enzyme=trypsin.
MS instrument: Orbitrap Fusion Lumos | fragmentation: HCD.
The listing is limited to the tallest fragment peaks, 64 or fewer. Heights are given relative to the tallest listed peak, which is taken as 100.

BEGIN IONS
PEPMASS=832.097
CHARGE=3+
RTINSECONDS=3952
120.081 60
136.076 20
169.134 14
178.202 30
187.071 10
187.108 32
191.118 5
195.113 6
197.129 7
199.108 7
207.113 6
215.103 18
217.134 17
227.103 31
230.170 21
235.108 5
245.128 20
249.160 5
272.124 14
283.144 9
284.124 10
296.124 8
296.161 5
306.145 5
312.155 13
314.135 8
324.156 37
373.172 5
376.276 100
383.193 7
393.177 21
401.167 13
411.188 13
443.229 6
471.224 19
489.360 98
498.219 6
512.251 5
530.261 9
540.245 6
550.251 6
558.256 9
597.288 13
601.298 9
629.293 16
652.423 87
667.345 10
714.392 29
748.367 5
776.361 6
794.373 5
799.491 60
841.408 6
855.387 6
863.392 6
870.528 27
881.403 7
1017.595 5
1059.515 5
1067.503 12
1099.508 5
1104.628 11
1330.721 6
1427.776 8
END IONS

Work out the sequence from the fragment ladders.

The 3+ precursor at m/z 832.097 corresponds to a neutral mass of 2493.269 Da.

Take water plus a proton (19.018) as the start and read the y series from the C-terminus:
y1 376.276: +357.258 = K(+229.16)
y2 489.360: +113.084 = L/I
y3 652.423: +163.063 = Y
y4 799.491: +147.068 = F
y5 870.528: +71.037 = A
y6 1017.595: +147.067 = F
y7 1104.628: +87.033 = S
y9 1330.721: +226.093 = perhaps E + P (order unknown)
y10 1427.776: +97.055 = P
Intact peptide (MH+) less the final y ion: 1066.50 = a gap that this step does not resolve

b ladder from the N-terminus, baseline proton = 1.007:
b2 215.103: +214.096 = perhaps D + V (order unknown)
b3 272.124: +57.021 = G
b4 401.167: +129.043 = E
b5 498.219: +97.052 = P
b6 597.288: +99.069 = V
b8 841.408: +244.120 = perhaps F + P, or L/I + M (order unknown)
b10 1067.503: +226.095 = perhaps E + P (order unknown)

From these steps alone: [214.096 Da]GEPV[244.120 Da][226.095 Da]P[226.093 Da]SFAFYLK[+229.1629]. Read L as L or I.

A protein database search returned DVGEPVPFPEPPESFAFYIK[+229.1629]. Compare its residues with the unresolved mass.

The gap of 214.096 is DV, calculated 214.095.
The gap of 244.120 is PF, calculated 244.121.
The gap of 226.095 is PE, calculated 226.095.
The gap of 226.093 is PE, calculated 226.095.
Total: 2493.267 Da calculated, 2493.269 Da from the precursor.

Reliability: high
Fragment assignments: 120.081 -> F immonium, 136.076 -> Y immonium, 169.134 -> internal PV-28, 187.071 -> internal GE, 187.108 -> a2, 195.113 -> internal PP, 197.129 -> internal PV, 199.108 -> internal EP-28, 207.113 -> internal SF-28, 215.103 -> b2, 217.134 -> internal PF-28, 227.103 -> internal EP, 230.170 -> cleaved tag, 235.108 -> internal SF, 245.128 -> internal PF, 272.124 -> b3, 284.124 -> internal GEP, 296.124 -> internal PES-18, 306.145 -> internal SFA, 314.135 -> internal PES, 324.156 -> internal PEP, 373.172 -> a4, 376.276 -> y1, 383.193 -> internal VGEP, 401.167 -> b4, 411.188 -> internal PPES, 471.224 -> internal PFPE, 489.360 -> y2, 498.219 -> b5, 550.251 -> internal PEPPE, 558.256 -> internal PPESF, 597.288 -> b6, 629.293 -> internal PPESFA, 652.423 -> y3, 667.345 -> internal PVPFPE, 714.392 -> y10^2, 799.491 -> y4, 841.408 -> b8, 870.528 -> y5, 1017.595 -> y6, 1067.503 -> b10, 1104.628 -> y7, 1330.721 -> y9, 1427.776 -> y10